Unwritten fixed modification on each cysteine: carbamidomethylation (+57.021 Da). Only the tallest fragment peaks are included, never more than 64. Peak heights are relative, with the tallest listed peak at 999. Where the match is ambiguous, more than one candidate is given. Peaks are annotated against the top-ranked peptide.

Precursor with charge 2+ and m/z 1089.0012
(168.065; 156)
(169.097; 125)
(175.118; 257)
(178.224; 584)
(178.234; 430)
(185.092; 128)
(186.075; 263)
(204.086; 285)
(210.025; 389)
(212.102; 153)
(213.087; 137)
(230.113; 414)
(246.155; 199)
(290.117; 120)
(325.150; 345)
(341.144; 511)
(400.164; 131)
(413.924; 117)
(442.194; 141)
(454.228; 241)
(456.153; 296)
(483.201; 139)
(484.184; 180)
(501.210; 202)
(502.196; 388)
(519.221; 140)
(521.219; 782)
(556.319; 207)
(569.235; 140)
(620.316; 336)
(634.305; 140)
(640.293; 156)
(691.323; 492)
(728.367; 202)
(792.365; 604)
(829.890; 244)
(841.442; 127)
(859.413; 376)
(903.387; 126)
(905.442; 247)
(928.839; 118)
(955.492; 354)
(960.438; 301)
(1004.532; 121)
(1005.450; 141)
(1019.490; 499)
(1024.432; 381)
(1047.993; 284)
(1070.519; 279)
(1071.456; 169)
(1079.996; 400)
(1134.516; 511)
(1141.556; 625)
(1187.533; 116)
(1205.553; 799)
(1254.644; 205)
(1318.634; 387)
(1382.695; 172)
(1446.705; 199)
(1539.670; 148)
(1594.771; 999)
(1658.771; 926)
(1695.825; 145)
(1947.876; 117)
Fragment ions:
175.118  y1+
246.155  y2+
620.316  y5+
792.365  y7+
905.442  y8+
1019.490  y9+
1134.516  y10+
1205.553  y11+
1318.634  y12+
1446.705  y13+
1658.771  y15+
829.890  y15++
1947.876  y18+
230.113  b2+
519.221  b5+
556.319  y5-CH4SO+
728.367  y7-CH4SO+
955.492  y9-CH4SO+
1070.519  y10-CH4SO+
1141.556  y11-CH4SO+
1187.533  y11-H2O+
1254.644  y12-CH4SO+
1382.695  y13-CH4SO+
1594.771  y15-CH4SO+
1695.825  y16-CH4SO+
212.102  b2-H2O+
213.087  b2-NH3+
400.164  b4-H2O+
501.210  b5-H2O+
502.196  b5-NH3+
1539.670  b15-H2O+
1079.996  parent-H2O++
290.117  int TGM
341.144  int PDQ
442.194  int TPDQ
454.228  int PDQI
640.293  int PDQIAD
ID: QTGMTPDQIADNLGDVM(ox)QAR
Confidence: confident, 99%
Alternatives: -
Mods: oxidation on M17
Chemical formula: C87H145N27O34S2
Monoisotopic mass: 2175.9889 Da
Mass error: -0.5 ppm
Cleavages seen: 12 of 19
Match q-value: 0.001
Residues whose order the peaks leave open: Q1-T2, G3-T5, P6-D7, G14-D15, V16-Q18

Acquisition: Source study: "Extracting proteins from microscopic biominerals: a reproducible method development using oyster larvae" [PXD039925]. The biological material was derived from Magallana hongkongensis. Sample details: material: larval shell; time: larva. Protein digestion was performed with trypsin. Tandem mass spectra were obtained on Orbitrap Fusion Lumos by means of HCD fragmentation.